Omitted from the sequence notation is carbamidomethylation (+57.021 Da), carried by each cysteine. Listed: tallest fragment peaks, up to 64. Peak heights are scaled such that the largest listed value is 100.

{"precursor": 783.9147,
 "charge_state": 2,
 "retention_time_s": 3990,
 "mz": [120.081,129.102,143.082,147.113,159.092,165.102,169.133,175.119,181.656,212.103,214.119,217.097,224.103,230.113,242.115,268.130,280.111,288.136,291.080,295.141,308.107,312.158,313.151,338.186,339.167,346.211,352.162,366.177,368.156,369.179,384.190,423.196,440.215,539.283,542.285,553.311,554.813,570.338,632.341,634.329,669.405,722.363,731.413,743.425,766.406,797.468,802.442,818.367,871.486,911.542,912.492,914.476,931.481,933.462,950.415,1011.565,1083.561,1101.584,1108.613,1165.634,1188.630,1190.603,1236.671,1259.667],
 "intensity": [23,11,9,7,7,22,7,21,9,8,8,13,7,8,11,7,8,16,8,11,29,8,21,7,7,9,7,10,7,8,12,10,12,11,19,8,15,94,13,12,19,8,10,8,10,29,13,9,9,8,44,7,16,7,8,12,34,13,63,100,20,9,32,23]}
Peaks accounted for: 143.082 = b2+; 175.119 = y1+; 212.103 = b3-H2O+; 230.113 = b3+; 312.158 = PVD internal; 313.151 = b4-H2O+; 369.179 = GPVD internal; 384.190 = b5-H2O+; 440.215 = PVDQ internal; 539.283 = PVDQV internal; 553.311 = y5-NH3+; 554.813 = y10++; 570.338 = y5+; 669.405 = y6+; 797.468 = y7+; 912.492 = y8+; 1011.565 = y9+; 1108.613 = y10+; 1165.634 = y11+; 1236.671 = y12+
Likeliest peptide: AASTAGPVDQVPNALR (high)
Calculated monoisotopic mass: 1565.8162 Da | Error: -0.8 ppm | Explained intensity: 51% | Cleavages seen: 11 of 15 | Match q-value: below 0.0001 | Protein match: Sensor histidine kinase MtrB (mtrB, P9WGK9) | Location: 140-155 | Precursor neutral mass: 1565.815 Da | Order taken from the database: P12-L15
Probable co-eluting peptide: FCASGLEAVNTAAQK/2 at m/z 783.88, with 147.113 = y1+; 308.107 = b2+; 346.211 = y3+; 632.341 = y6+; 802.442 = y8+; 931.481 = y9+; 1101.584 = y11+; 1188.630 = y12+; 1259.667 = y13+

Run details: Sample: Mycobacterium tuberculosis H37Rv. Protease for the digest: trypsin. Run on Orbitrap Eclipse.